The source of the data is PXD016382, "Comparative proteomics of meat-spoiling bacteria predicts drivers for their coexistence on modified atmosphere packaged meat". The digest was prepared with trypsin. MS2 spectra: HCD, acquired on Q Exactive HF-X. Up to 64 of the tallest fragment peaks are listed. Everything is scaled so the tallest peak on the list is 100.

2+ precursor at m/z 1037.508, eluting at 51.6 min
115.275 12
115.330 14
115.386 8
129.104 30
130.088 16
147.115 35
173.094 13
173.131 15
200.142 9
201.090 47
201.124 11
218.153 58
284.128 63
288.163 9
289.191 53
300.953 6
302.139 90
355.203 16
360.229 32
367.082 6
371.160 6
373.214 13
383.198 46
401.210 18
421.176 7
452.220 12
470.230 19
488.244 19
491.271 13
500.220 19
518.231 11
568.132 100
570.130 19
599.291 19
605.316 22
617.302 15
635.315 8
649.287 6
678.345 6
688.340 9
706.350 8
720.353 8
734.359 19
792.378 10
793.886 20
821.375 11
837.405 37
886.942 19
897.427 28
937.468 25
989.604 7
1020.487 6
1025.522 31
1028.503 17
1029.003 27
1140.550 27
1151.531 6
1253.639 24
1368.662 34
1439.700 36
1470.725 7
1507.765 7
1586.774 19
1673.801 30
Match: AETVSFADLDKYENMAAAK
Posterior probability: 99%
Other contenders: none in contention
Elemental formula: C90H140N22O32S
Intensity explained: 77%
Backbone bonds with an ion: 17 of 18
Protein match: Ribosome-binding ATPase YchF (ychF, A0AAW9KBN5)
Position in protein: 322-340
Protein's organism: Carnobacterium maltaromaticum
Observed mass: 2073.001 Da
Explained peaks:
129.10 → y1-H2O
130.09 → y1-NH3
147.12 → y1
173.09 → a2
200.14 → y2-H2O
201.09 → b2
201.12 → y2-NH3
218.15 → y2
284.13 → b3-H2O
289.19 → y3
302.14 → b3
360.23 → y4
373.21 → a4
383.20 → b4-H2O
401.21 → b4
421.18 → internal-SFAD
470.23 → b5-H2O
488.24 → b5
491.27 → y5
605.32 → y6
617.30 → b6-H2O
635.32 → b6
688.34 → b7-H2O
706.35 → b7
720.35 → y13++
734.36 → y7
792.38 → b14++
793.89 → y14++
821.38 → b8
837.41 → y15++
886.94 → y16++
897.43 → y8
937.47 → y17++
1025.52 → y9
1028.50 → prec-H2O++
1029.00 → prec-NH3++
1140.55 → y10
1253.64 → y11
1368.66 → y12
1439.70 → y13
1586.77 → y14
1673.80 → y15